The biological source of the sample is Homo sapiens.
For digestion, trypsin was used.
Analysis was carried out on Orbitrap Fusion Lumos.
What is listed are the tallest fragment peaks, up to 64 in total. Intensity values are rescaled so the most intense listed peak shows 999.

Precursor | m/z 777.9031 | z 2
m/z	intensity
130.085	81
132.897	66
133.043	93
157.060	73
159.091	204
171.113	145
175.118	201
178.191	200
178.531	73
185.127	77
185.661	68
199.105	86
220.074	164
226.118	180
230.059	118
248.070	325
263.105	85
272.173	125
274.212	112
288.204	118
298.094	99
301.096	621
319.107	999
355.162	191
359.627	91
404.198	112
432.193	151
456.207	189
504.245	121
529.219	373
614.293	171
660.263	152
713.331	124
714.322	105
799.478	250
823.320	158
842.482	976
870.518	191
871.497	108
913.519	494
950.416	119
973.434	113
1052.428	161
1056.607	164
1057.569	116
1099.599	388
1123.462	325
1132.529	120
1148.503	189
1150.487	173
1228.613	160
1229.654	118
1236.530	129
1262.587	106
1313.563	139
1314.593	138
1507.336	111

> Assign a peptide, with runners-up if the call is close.
TPQEWAPQTAR[Deamidated]IR, probability 99%

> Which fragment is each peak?
| m/z | ion |
|---|---|
| 159.091 | imm(W) |
| 171.113 | a2 |
| 175.118 | y1 |
| 199.105 | b2 |
| 288.204 | y2 |
| 355.162 | int. PQE |
| 456.207 | b4 |
| 842.482 | y7 |
| 913.519 | y8 |
| 1099.599 | y9 |